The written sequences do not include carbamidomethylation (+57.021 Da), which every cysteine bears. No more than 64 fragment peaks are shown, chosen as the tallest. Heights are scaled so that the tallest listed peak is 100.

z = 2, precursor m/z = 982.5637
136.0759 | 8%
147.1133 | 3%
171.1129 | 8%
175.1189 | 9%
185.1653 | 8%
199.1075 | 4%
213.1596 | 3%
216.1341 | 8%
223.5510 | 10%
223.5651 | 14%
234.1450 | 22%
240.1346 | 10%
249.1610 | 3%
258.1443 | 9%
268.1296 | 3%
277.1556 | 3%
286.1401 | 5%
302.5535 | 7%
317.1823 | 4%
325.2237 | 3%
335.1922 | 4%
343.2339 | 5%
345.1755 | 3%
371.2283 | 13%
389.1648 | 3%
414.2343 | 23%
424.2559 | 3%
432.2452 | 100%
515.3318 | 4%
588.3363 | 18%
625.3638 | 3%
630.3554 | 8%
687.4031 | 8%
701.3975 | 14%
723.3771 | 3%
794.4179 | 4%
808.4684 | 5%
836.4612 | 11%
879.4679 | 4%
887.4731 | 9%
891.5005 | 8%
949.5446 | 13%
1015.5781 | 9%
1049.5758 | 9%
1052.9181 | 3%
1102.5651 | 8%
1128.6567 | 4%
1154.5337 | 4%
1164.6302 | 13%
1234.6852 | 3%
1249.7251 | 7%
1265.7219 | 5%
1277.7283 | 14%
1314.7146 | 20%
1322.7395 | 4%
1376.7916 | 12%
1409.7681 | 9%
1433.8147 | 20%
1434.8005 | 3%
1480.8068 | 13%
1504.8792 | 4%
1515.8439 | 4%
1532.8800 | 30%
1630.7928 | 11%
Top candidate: LGSLLASGHLTNIVGVPTSK
P(correct): 99%
Mass error: +1.3 ppm
Explained intensity: 71%
Precursor neutral mass: 1963.113 Da
Residues the ladder does not order: L1-G2, T11-N12
Annotation: 147.1133 = y1 | 171.1129 = b2 | 185.1653 = int IV-28 | 199.1075 = int PT | 213.1596 = int IV | 216.1341 = y2-18 | 234.1450 = y2 | 240.1346 = b3-18 | 258.1443 = b3 | 268.1296 = int PTS-18 | 286.1401 = int PTS | 317.1823 = y3-18 | 335.1922 = y3 | 343.2339 = a4 | 371.2283 = b4 | 414.2343 = y4-18 | 432.2452 = y4 | 588.3363 = y6 | 630.3554 = b13-18(2+) | 687.4031 = y7 | 808.4684 = a9 | 836.4612 = b9 | 949.5446 = b10 | 1015.5781 = y10 | 1128.6567 = y11 | 1164.6302 = b12 | 1249.7251 = a13 | 1265.7219 = y12 | 1277.7283 = b13 | 1322.7395 = y13 | 1376.7916 = b14 | 1409.7681 = y14 | 1433.8147 = b15 | 1480.8068 = y15 | 1504.8792 = a16 | 1515.8439 = b16-17 | 1532.8800 = b16

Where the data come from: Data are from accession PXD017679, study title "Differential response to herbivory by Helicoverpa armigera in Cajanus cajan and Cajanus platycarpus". The sample derives from Cajanus cajan. Conditions of this sample: material: leaf. The protease used was trypsin. The peptides were measured on Q Exactive HF.